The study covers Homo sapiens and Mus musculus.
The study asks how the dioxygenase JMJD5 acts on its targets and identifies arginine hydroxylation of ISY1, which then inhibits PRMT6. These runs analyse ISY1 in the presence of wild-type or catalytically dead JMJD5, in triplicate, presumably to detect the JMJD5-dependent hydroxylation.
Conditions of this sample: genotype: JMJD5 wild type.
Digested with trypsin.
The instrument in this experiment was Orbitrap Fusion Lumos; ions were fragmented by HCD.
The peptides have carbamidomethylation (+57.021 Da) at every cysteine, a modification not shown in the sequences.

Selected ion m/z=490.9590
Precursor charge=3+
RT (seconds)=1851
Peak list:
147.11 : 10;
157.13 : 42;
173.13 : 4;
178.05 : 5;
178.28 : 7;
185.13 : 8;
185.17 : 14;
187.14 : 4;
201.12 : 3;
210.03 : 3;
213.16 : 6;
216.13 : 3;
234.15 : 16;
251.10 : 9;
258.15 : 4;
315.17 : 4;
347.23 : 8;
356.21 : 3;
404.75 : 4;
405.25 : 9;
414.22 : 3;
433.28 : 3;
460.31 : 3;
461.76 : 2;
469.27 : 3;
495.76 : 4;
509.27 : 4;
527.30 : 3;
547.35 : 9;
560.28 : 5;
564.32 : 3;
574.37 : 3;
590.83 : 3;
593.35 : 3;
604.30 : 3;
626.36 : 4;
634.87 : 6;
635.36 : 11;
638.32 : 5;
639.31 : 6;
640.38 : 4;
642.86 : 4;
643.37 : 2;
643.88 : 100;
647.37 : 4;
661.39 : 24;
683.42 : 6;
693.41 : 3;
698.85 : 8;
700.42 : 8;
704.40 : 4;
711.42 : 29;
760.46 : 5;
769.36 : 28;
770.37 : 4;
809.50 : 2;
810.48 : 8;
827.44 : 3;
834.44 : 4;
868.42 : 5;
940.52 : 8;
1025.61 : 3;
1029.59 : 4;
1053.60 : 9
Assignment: AITRPTAVNSLISK
Estimated probability: 0.99
Runners-up: n/a
Formula: C64H115N19O20 | Monoisotopic mass: 1469.8566 Da | Explained intensity: 61% | Protein: E3 UFM1-protein ligase 1 (UFL1, O94874) | Protein positions: 196-209 | Protein's organism: Homo sapiens | Observed mass: 1469.855 Da | Termini: one end was not made by the enzyme
Labelled peaks:
* 147.11 = y1
* 234.15 = y2
* 347.23 = y3
* 460.31 = y4
* 547.35 = y5
* 661.39 = y6
* 760.46 = y7
* 1029.59 = y10
* 593.35 = y11 2+
* 643.88 = y12 2+
* 700.42 = y13 2+
* 185.13 = b2
* 640.38 = b6
* 711.42 = b7
* 356.21 = b7 2+
* 810.48 = b8
* 216.13 = y2-H2O
* 634.87 = y12-H2O 2+
* 635.36 = y12-NH3 2+
* 693.41 = b7-H2O
* 157.13 = a2
* 683.42 = a7
* 173.13 = internal SL-CO
* 201.12 = internal SL
* 315.17 = internal NSL